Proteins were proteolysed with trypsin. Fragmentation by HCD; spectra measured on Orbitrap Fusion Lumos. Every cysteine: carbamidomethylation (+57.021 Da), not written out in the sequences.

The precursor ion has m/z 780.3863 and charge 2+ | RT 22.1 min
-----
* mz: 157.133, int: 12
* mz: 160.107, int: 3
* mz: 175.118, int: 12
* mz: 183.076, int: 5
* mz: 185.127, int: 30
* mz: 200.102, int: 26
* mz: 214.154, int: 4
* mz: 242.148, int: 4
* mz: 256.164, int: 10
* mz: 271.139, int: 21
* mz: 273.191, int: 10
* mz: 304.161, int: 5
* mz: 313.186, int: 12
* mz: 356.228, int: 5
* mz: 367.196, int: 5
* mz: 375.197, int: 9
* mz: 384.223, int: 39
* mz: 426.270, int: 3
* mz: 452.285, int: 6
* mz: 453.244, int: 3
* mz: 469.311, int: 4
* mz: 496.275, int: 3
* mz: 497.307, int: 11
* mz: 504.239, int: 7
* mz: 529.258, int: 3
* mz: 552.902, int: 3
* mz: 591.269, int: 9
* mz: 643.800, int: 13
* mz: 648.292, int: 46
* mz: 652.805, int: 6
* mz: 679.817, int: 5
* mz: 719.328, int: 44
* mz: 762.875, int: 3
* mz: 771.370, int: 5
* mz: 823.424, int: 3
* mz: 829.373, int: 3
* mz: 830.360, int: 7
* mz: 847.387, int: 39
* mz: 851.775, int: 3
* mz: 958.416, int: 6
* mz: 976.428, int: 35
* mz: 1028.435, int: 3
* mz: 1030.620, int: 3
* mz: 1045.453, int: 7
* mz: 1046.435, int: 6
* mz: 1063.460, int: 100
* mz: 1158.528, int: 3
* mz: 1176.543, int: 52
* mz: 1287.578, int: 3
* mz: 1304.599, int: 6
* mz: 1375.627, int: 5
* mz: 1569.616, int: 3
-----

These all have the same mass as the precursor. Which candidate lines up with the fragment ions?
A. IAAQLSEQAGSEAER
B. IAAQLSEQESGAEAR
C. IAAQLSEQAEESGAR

A: IAAQLSEQAGSEAER.

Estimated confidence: near certain
Assigned peaks:
- a2, 157.133
- y1, 175.118
- b2, 185.127
- int. AQ, 200.102
- int. QL-CO, 214.154
- int. QL, 242.148
- b3, 256.164
- int. AAQ, 271.139
- y2, 304.161
- int. AQL, 313.186
- a4, 356.228
- b4-NH3, 367.196
- y3, 375.197
- b4, 384.223
- a5, 469.311
- b5, 497.307
- y4, 504.239
- y5, 591.269
- y12-H2O 2+, 643.800
- y6, 648.292
- y12 2+, 652.805
- y7, 719.328
- prec-H2O 2+, 771.370
- b8-H2O, 823.424
- y8-H2O, 829.373
- y8-NH3, 830.360
- y8, 847.387
- y9-H2O, 958.416
- y9, 976.428
- y10-H2O, 1045.453
- y10-NH3, 1046.435
- y10, 1063.460
- y11-H2O, 1158.528
- y11, 1176.543
- y12-NH3, 1287.578
- y12, 1304.599
- y13, 1375.627